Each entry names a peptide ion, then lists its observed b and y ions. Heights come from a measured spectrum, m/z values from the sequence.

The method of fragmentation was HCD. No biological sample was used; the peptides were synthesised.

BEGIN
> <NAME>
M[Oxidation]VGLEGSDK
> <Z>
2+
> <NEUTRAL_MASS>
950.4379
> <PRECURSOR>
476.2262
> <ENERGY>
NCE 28
147.113 = 90 [y(1)+]
247.111 = 220 [b(2)+]
262.140 = 30 [y(2)+]
304.133 = 70 [b(3)+]
349.172 = 20 [y(3)+]
406.193 = 200 [y(4)+]
417.217 = 20 [b(4)+]
535.236 = 150 [y(5)+]
546.259 = 10 [b(5)+]
648.320 = 80 [y(6)+]
705.341 = 999 [y(7)+]
804.410 = 100 [y(8)+]
END

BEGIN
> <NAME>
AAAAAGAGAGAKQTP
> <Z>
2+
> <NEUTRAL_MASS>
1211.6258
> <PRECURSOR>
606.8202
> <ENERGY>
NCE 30
143.081 = 300 [b(2)+]
214.119 = 889 [b(3)+]
285.156 = 999 [b(4)+]
356.193 = 450 [b(5)+]
413.214 = 410 [b(6)+]
484.251 = 220 [b(7)+]
500.265 = 30 [y(12)++]
535.783 = 20 [y(13)++]
541.273 = 170 [b(8)+]
544.309 = 120 [y(5)+]
571.302 = 50 [y(14)++]
601.330 = 290 [y(6)+]
612.310 = 110 [b(9)+]
669.331 = 60 [b(10)+]
672.367 = 220 [y(7)+]
729.389 = 589 [y(8)+]
800.426 = 180 [y(9)+]
857.448 = 779 [y(10)+]
928.485 = 420 [y(11)+]
999.522 = 110 [y(12)+]
1070.559 = 40 [y(13)+]
END

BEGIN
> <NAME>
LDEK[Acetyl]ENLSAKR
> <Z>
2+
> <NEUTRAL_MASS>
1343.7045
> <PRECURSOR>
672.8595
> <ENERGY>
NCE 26
175.119 = 200 [y(1)+]
229.118 = 190 [b(2)+]
303.214 = 70 [y(2)+]
358.161 = 60 [b(3)+]
374.251 = 110 [y(3)+]
461.283 = 300 [y(4)+]
494.283 = 300 [y(8)++]
528.266 = 150 [b(4)+]
558.804 = 999 [y(9)++]
574.367 = 130 [y(5)+]
616.318 = 629 [y(10)++]
657.309 = 90 [b(5)+]
688.410 = 460 [y(6)+]
771.352 = 70 [b(6)+]
817.453 = 500 [y(7)+]
884.436 = 80 [b(7)+]
971.468 = 20 [b(8)+]
987.558 = 200 [y(8)+]
1116.601 = 140 [y(9)+]
1231.628 = 60 [y(10)+]
END